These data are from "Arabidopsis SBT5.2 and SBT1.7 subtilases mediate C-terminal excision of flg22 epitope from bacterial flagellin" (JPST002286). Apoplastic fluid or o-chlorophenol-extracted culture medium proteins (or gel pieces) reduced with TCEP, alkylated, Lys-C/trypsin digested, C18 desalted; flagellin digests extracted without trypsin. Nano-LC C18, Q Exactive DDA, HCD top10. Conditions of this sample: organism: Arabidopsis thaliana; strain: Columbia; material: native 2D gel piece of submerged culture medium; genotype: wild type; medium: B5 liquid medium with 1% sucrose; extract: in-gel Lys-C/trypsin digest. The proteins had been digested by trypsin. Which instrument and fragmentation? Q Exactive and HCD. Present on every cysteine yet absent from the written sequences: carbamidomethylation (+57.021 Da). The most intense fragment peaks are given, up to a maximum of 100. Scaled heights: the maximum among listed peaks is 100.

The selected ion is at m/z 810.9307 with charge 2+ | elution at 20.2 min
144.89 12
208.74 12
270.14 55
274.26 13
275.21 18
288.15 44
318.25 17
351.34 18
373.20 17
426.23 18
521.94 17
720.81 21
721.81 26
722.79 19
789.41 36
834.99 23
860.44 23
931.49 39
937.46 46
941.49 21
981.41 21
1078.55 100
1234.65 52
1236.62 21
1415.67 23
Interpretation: TSVVGVFAAGDVQDKK (prob. 90%)
Modified residues: none; Chemical formula: C71H117N19O24; Theoretical neutral mass: 1619.8519 Da; Precursor error: -3.1 ppm; Intensity explained: 54%; Cleavages seen: 7 of 15; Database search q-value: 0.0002; Neutral mass: 1619.847 Da; Order taken from the database: T1-V3, G5-V6, G10-D14
Assigned peaks:
- b3-18, 270.14
- y2, 275.21
- b3, 288.15
- b5-18, 426.23
- y7, 789.41
- y8, 860.44
- y9, 931.49
- y10, 1078.55
- y12, 1234.65